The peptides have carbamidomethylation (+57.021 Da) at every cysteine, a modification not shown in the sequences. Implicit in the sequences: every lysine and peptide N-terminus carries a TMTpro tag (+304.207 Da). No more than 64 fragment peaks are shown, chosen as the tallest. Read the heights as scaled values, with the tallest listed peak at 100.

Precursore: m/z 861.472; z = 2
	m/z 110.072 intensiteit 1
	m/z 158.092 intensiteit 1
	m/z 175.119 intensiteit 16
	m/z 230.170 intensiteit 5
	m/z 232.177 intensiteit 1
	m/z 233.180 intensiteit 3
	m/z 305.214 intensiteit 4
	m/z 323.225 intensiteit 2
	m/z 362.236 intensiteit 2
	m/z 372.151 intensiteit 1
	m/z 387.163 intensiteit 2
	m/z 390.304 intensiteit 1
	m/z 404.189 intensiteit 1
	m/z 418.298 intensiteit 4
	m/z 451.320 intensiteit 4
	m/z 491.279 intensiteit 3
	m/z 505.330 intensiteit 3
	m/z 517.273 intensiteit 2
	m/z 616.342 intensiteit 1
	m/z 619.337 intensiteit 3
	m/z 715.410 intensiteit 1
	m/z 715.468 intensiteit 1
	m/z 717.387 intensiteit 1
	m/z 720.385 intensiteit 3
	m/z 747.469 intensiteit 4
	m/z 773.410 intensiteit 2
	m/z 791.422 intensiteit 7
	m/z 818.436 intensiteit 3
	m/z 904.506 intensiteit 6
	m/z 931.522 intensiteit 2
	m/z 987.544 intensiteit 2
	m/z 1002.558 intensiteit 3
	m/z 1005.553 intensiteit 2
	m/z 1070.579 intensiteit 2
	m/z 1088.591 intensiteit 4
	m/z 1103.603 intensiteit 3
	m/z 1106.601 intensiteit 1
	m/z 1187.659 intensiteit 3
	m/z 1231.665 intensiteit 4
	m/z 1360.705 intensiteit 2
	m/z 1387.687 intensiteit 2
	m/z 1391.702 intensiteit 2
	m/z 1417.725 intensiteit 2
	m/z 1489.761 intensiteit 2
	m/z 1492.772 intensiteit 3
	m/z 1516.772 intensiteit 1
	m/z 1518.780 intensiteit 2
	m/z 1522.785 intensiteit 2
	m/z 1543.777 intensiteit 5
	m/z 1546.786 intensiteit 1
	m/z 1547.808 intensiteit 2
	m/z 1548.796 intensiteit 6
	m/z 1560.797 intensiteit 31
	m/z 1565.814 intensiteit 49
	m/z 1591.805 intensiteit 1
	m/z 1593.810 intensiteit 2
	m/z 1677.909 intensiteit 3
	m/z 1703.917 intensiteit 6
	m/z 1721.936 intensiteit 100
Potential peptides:
1) GEQTALTTVINDR (confidence 99%)
Modified residues: only the fixed ones
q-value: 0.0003
Source protein: Large proline-rich protein BAG6-like (LOC103054836, A0A9F2R6D2)
Location: 323-335
Organism: Python bivittatus
Stretches of unproven order: N11-D12
Peaks accounted for:
* 158.092 = y1-NH3
* 175.119 = y1
* 305.214 = intact tag
* 362.236 = b1
* 387.163 = y3-NH3
* 404.189 = y3
* 491.279 = b2
* 517.273 = y4
* 616.342 = y5
* 619.337 = b3
* 717.387 = y6
* 720.385 = b4
* 773.410 = b5-H2O
* 791.422 = b5
* 818.436 = y7
* 904.506 = b6
* 931.522 = y8
* 987.544 = b7-H2O
* 1002.558 = y9
* 1005.553 = b7
* 1088.591 = b8-H2O
* 1103.603 = y10
* 1106.601 = b8
* 1187.659 = b9-H2O
* 1231.665 = y11
* 1360.705 = y12
* 1721.936 = prec

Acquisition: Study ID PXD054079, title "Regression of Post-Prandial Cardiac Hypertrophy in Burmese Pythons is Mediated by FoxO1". The origin of the sample is Python bivittatus. Experimental condition: material: heart ventricle tissue; mixed: pooled feeding timepoints (TMT multiplex). The enzyme used for digestion was trypsin. Instrument | Q Exactive HF-X. The peak lists were processed by MaxQuant, which moves fragments of known charge to their 1+ m/z.